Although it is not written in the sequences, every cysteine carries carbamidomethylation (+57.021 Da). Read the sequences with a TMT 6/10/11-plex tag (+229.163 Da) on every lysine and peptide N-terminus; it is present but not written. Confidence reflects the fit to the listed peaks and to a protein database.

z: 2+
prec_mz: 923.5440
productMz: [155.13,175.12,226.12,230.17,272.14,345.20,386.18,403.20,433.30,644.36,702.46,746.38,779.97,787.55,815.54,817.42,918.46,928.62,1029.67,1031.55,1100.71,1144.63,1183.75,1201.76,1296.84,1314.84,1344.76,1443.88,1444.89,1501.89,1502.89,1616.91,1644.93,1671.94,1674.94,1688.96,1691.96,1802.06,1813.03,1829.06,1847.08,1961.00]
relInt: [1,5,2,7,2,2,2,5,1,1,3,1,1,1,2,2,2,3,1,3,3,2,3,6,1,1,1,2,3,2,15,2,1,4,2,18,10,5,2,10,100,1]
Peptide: DKILTATIENNR - 0.99
Monoisotopic mass: 1845.0726 Da | Explained intensity: 25% | Bonds covered: 10 of 11 | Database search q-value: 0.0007 | Protein's organism: Homo sapiens | Measured neutral mass: 1845.073 Da
Peak annotations: 175.12 -> y1, 403.20 -> y3, 746.38 -> y6, 817.42 -> y7, 918.46 -> y8, 1031.55 -> y9, 1144.63 -> y10, 1501.89 -> y11, 345.20 -> b1, 702.46 -> b2, 815.54 -> b3, 928.62 -> b4, 1029.67 -> b5, 1100.71 -> b6, 1201.76 -> b7, 1314.84 -> b8, 1443.88 -> b9, 272.14 -> y2-NH3, 386.18 -> y3-NH3, 1183.75 -> b7-H2O, 1296.84 -> b8-H2O, 787.55 -> a3, 230.17 -> cleaved tag

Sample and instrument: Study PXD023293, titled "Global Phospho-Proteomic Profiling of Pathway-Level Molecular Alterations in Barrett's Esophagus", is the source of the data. Sample: Homo sapiens. Conditions of this sample: material: esophageal biopsy; multiplexed: Barrett's esophagus, paired adjacent normal and non-Barrett's control biopsies. Digestion enzyme: trypsin. Source instrument: Q Exactive HF-X. Peaks come from MaxQuant's processed lists, in which most multiply charged fragments are given as 1+.